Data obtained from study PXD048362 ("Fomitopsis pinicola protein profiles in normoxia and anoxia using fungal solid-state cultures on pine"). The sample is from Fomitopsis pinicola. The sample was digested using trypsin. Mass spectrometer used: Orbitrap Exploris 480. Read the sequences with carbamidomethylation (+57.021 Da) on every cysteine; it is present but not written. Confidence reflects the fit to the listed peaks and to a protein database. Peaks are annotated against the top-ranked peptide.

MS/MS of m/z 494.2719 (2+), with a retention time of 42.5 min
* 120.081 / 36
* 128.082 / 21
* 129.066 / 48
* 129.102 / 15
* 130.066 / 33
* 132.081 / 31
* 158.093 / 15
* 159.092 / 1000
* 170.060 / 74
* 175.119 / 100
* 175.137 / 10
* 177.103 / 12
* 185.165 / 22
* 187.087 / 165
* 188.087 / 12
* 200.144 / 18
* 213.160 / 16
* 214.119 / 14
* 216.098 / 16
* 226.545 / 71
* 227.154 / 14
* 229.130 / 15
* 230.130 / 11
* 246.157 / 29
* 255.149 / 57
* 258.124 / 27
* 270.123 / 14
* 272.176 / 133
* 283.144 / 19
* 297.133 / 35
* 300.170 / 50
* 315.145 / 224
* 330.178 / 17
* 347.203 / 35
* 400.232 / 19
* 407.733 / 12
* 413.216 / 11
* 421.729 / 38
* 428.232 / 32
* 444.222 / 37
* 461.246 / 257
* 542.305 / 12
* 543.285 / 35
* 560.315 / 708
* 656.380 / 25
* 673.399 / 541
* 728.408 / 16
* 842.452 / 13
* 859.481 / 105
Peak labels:
- immonium W, 159.092
- y5, 560.315
- y6, 673.399
- y4, 461.246
- b3, 315.145
- int(WL-CO), 272.176
- y7, 859.481
- y1, 175.119
- int(WL), 300.170
- b2, 129.066
- y7-NH3++, 421.729
- y4-NH3, 444.222
- y5-NH3, 543.285
- b3-H2O, 297.133
- y3, 347.203
- b4, 428.232
- y2, 246.157
- int(AW), 258.124
- y6-NH3, 656.380
- int(LV-CO), 185.165
- a4, 400.232
- y3-NH3, 330.178
- int(LV), 213.160
- int(NT), 216.098
- y2-NH3, 229.130
- y1-NH3, 158.093
- int(VN), 214.119
- y7-NH3, 842.452
- y5-H2O, 542.305
- int(AW-CO), 230.130
Assignment: GAWLVNTAR
Reliability: 75%
Competing matches: GAWIVNTAR - 25%
Observed mass: 986.529 Da